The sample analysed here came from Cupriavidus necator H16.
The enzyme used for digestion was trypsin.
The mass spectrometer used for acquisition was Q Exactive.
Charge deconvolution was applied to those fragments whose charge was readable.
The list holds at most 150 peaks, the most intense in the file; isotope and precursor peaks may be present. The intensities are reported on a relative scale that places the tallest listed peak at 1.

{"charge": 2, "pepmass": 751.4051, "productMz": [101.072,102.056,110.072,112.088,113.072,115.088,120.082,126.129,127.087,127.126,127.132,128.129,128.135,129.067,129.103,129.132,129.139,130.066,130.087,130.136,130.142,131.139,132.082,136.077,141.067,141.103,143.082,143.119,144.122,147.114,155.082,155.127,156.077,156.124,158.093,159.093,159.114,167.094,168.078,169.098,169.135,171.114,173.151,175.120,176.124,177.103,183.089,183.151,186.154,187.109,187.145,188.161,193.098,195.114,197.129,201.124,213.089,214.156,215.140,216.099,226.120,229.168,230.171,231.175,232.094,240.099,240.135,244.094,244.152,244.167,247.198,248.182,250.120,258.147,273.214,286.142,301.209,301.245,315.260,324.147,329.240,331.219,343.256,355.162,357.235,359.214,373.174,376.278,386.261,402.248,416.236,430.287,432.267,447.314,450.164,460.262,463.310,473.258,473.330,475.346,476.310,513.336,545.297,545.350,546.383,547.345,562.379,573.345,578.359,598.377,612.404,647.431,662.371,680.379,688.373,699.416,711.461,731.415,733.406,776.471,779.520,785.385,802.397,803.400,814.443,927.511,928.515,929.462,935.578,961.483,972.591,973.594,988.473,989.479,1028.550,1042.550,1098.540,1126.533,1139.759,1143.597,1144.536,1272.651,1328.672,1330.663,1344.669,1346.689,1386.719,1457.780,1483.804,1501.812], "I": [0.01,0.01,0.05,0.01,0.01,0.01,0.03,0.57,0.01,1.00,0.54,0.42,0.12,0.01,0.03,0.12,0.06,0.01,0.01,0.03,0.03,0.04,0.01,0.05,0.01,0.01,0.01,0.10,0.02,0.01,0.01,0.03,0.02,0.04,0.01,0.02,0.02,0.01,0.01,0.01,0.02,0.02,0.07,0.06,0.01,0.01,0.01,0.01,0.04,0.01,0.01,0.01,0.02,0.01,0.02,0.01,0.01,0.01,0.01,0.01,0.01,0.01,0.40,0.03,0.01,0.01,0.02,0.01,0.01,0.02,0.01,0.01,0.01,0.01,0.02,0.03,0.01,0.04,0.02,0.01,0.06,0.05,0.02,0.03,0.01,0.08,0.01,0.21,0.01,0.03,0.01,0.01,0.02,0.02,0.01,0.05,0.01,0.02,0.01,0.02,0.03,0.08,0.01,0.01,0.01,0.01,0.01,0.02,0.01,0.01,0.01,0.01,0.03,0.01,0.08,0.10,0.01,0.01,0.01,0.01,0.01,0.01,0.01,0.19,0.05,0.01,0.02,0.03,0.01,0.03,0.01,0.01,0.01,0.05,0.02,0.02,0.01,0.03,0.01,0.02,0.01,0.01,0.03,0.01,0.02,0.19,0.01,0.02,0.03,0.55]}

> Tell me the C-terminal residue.
Lysine, i.e. K.

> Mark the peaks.
127.126 tag reporter, 126.129 tag reporter, 1501.812 parent, 127.132 tag reporter, 128.129 tag reporter, 230.171 intact tag, 376.278 y1, 803.400 b5, 129.132 tag reporter, 128.135 tag reporter, 699.416 y3, 513.336 y2, 688.373 b4, 359.214 b1, 129.139 tag reporter, 110.072 immonium H, 814.443 y4, 331.219 a1, 989.479 b6, 460.262 b2, 131.139 tag reporter, 130.136 tag reporter, 130.142 tag reporter, 1126.533 b7, 231.175 intact tag isotope, 929.462 y5, 961.483 a6, 1143.597 y7, 159.093 immonium W, 573.345 b3, 1042.550 y6, 432.267 a2, 1098.540 a7, 102.056 immonium E, 545.350 a3, 785.385 b5-H2O

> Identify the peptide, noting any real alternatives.
(tmt)-ETIDDWHK(tmt) (99%)

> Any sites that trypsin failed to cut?
Missed sites: 0.